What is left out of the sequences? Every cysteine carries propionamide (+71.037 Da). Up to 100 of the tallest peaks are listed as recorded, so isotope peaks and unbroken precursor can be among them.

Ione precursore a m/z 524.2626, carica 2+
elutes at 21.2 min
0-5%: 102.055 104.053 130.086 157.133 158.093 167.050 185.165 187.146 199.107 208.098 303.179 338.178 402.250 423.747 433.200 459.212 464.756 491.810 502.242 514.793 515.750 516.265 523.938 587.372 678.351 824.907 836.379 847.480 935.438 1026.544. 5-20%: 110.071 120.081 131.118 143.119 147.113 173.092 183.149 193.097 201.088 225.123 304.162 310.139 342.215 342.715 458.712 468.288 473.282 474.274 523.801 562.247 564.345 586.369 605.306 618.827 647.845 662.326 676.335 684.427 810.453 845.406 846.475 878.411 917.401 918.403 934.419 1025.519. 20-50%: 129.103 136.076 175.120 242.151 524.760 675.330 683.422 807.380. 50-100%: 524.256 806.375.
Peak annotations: 175.120 = y1 +R | 304.162 = y2 +E | 433.200 = y3 +E | 562.247 = y4 +E | 675.330 = y5 +L | 806.375 = y6 +M | 934.419 = y7 +Q | 242.151 = b2 +LQ | 158.093 = y1-NH3 | 917.401 = y7-NH3 | 458.712 = y7-H2O++ | 225.123 = b2-NH3 | 515.750 = p-NH3++ | 102.055 = immonium E | 104.053 = immonium M | 459.212 = y7-H2O++ 13C | 676.335 = y5 13C | 807.380 = y6 13C | 918.403 = y7-NH3 13C
Peptide call: LQMLEEER
Confidence in the match: confident
Modifications: none; Elemental formula: C43H74N12O16S; Theoretical neutral mass: 1046.5066 Da; Error: +3.8 ppm; Matched intensity: 30%; Protein match: SEC-C motif-containing protein (SAMN02745219_03519, A0A1M6MT38); Residues: 294-301; Observed mass: 1046.511 Da

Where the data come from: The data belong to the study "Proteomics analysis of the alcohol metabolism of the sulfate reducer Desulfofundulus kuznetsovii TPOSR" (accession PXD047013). Species sampled: Desulfofundulus sp. TPOSR. Conditions of this sample: strain: TPOSR (DSM 110707); genome: GCF_011393055.1; material: cells; treatment: lactate (20 mM) as electron donor; time: mid-exponential phase. The proteins had been digested by trypsin. Instrument: Orbitrap Exploris 480 (fragmentation by HCD).